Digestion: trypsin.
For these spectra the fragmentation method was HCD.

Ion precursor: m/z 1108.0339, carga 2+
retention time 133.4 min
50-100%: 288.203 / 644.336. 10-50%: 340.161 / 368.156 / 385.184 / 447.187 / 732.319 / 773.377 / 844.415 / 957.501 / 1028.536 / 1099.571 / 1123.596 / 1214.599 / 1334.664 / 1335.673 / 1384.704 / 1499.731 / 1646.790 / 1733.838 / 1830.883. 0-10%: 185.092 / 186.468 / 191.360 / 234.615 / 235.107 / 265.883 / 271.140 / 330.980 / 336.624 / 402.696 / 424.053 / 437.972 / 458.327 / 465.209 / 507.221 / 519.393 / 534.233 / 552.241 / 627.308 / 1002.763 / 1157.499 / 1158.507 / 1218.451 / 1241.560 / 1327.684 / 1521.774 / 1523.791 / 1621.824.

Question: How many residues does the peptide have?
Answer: It has 22 residues.

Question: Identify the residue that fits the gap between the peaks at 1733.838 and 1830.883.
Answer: The difference is 97.045, which corresponds to proline (P), residue mass 97.053.

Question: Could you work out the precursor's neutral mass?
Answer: (m/z − 1.00728) × 2 = 2214.053 Da.

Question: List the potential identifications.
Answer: {"VGNNPSFDGLDAALAEPGSDIR": "secure, 99%"}

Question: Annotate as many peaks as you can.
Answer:
644.336  y6
288.203  y2
1214.599  y12
1099.571  y11
1384.704  y14
844.415  y8
957.501  y9
1499.731  y15
773.377  y7
1830.883  y18
1028.536  y10
1646.790  y16
447.187  internal PSFD
1733.838  y17
385.184  b4
368.156  b4-NH3
1327.684  y13
465.209  b5-NH3
552.241  b6-NH3
627.308  y6-NH3
271.140  b3
235.107  internal SF
185.092  internal PS

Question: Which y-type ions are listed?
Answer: y2, y6, y7, y8, y9, y10, y11, y12, y13, y14, y15, y16, y17 and y18.